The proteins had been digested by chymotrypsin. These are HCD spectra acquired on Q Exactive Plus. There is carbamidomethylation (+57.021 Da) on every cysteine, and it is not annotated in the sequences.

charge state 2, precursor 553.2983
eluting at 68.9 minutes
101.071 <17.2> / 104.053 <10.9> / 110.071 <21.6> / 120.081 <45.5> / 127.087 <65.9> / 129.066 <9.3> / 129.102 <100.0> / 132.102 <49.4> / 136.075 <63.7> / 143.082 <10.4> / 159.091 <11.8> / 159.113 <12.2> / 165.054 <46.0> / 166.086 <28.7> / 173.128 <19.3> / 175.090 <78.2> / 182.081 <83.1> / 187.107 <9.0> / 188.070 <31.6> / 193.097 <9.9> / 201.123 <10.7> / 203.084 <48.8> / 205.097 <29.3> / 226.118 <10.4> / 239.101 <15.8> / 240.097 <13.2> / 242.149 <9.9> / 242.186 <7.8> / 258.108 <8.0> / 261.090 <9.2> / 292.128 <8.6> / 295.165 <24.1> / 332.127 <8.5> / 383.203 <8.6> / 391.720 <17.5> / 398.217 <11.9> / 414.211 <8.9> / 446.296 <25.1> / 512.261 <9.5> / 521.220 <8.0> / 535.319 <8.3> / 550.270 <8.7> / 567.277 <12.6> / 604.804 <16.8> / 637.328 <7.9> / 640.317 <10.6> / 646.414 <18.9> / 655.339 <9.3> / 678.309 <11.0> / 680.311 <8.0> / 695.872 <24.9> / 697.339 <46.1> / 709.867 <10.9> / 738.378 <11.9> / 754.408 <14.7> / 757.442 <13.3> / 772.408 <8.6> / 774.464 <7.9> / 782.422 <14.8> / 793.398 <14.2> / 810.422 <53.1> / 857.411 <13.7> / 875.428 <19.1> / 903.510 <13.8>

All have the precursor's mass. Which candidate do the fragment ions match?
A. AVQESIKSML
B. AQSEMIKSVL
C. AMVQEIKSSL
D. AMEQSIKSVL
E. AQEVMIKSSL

D
Count of matched b and y ions: 1 for A, 3 for B, 3 for C, 8 for D and 1 for E.

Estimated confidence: high, 99%
Fragment annotation:
- a2, 175.090
- y1, 132.102
- b2, 203.084
- y4, 446.296
- b8, 875.428
- y6, 646.414
- imm Q, 101.071
- y8, 903.510
- b8-H2O, 857.411
- y7-NH3, 757.442
- imm M, 104.053
- b3, 332.127
- y7, 774.464